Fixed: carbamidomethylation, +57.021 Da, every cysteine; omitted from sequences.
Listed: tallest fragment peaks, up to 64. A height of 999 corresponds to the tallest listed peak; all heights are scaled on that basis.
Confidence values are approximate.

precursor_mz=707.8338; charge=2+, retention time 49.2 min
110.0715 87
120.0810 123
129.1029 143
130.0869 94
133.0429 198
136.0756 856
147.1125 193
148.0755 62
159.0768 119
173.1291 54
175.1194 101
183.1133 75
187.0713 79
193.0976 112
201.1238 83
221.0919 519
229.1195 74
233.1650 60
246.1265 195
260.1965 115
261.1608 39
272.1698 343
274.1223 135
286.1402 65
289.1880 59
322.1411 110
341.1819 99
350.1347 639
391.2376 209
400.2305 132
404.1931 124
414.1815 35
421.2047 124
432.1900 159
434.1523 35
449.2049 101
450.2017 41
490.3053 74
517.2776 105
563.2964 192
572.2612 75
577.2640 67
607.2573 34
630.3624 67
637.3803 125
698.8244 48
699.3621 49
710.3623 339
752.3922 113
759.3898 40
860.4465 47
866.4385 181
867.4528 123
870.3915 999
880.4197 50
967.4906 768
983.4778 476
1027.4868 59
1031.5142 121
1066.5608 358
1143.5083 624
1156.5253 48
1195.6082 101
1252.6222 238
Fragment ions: 175.1194 (y1 +R) | 272.1698 (y2 +P) | 400.2305 (y3 +Q) | 563.2964 (y4 +Y) | 710.3623 (y5 +F) | 870.3915 (y6 +C) | 983.4778 (y7 +I) | 572.2612 (y8++ +C) | 159.0768 (b2 +TG) | 432.1900 (b4 +IC) | 1143.5083 (b9) | 414.1815 (b4-H2O) | 698.8244 (precursor-H2O++) | 246.1265 (int IC-CO) | 274.1223 (int IC) | 434.1523 (int CIC) | 120.0810 (imm. F) | 133.0429 (imm. C(cam)) | 136.0756 (imm. Y)
Possible peptides: {"TGICICFYQPR": "very strong"}
Modified residues: only the fixed ones
Formula: C62H95N17O17S2
Calculated monoisotopic mass: 1413.6533 Da
Error: -0.2 ppm
Share of listed intensity explained: 46%
Cleavages seen: 9 of 10
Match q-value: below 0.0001
Protein's organism: Homo sapiens
Precursor neutral mass: 1413.653 Da

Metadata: The sample is from Homo sapiens. Recorded for this sample: material: cell lysate affinity pull-down. The peptides come from proteins digested with trypsin. Data were collected with HCD fragmentation on Q Exactive Plus.